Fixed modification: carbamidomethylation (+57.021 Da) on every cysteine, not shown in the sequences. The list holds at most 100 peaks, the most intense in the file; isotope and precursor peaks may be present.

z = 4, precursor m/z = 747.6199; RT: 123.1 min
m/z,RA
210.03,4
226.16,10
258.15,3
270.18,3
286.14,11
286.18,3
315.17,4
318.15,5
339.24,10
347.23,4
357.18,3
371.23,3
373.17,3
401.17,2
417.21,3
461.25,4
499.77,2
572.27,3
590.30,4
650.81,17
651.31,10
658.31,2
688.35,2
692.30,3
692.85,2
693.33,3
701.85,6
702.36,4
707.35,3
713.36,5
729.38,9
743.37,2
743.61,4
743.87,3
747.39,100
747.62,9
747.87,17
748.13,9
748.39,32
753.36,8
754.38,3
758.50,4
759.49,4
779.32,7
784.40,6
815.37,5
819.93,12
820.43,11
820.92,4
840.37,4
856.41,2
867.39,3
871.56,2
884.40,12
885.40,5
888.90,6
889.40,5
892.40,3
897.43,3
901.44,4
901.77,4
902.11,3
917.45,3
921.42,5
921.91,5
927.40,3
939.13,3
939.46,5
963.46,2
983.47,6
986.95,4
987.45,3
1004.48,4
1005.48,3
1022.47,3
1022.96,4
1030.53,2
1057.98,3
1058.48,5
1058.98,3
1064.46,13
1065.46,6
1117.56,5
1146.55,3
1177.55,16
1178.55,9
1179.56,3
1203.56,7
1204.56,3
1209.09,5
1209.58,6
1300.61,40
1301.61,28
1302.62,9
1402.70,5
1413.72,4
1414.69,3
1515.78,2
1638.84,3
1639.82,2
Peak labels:
* 461.25 = y(3)
* 590.30 = y(4)
* 753.36 = y(5)
* 884.40 = y(6)
* 983.47 = y(7)
* 1146.55 = y(8)
* 1203.56 = y(9)
* 1300.61 = y(10)
* 650.81 = y(10)++
* 1413.72 = y(11)
* 707.35 = y(11)++
* 1638.84 = y(13)
* 819.93 = y(13)++
* 1209.09 = y(20)++
* 901.44 = y(23)+++
* 939.13 = y(24)+++
* 286.18 = b(3)
* 258.15 = y(2)-NH3
* 867.39 = y(6)-NH3
* 897.43 = y(15)-NH3++
* 743.37 = prec-NH3++++
* 286.14 = internal LGD
* 315.17 = internal EKG
* 318.15 = internal PGY
* 339.24 = internal PKL
* 357.18 = internal ALGD
* 373.17 = internal DEK
* 417.21 = internal PGYV
* 651.31 = y(10)++ isotope
* 820.43 = y(13)++ isotope
* 820.92 = y(13)++ 2nd isotope
* 885.40 = y(6) isotope
* 901.77 = y(23)+++ isotope
* 902.11 = y(23)+++ 2nd isotope
* 939.46 = y(24)+++ isotope
* 1204.56 = y(9) isotope
* 1209.58 = y(20)++ isotope
* 1301.61 = y(10) isotope
* 1302.62 = y(10) 2nd isotope
Possible identities:
1. TALGDISFDEKGDPKLPGYVMYEWQK (0.99)
Elemental formula: C137H203N31O42S
Calculated monoisotopic mass: 2986.4423 Da
Backbone bonds with an ion: 13 of 25

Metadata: Digestion of the proteins employed trypsin. Instrument for these spectra: Q Exactive.